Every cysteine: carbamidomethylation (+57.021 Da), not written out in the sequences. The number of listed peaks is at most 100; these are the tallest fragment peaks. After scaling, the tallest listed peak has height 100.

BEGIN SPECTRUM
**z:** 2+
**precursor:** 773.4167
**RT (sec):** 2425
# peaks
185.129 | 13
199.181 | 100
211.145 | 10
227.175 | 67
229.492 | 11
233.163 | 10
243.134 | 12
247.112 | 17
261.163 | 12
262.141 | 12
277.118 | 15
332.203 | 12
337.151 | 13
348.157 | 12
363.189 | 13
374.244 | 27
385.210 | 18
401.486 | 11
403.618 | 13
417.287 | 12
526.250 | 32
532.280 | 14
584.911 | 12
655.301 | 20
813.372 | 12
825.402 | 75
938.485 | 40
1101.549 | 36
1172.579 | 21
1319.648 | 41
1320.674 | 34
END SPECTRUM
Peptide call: LIFAYLGIEYTDK
Posterior probability: 0.99
PTMs: none | Molecular formula: C75H112N14O21 | Monoisotopic mass: 1544.8126 Da | Precursor mass error: +4.0 ppm | Measured neutral mass: 1544.819 Da
What each peak is:
262.141,y2
363.189,y3
526.250,y4
655.301,y5
825.402,y7
938.485,y8
1101.549,y9
1172.579,y10
1319.648,y11
227.175,b2
374.244,b3
199.181,a2
243.134,internal IE

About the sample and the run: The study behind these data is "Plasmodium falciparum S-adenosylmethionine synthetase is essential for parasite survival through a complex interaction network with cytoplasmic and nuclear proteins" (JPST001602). The sample: organism: Plasmodium falciparum; strain: NF54; extract: streptavidin pull-down of biotinylated proteins; method: nanoLC-MS/MS Orbitrap Exploris 480 DDA positive mode. Digestion protease: trypsin. Fragmentation = HCD.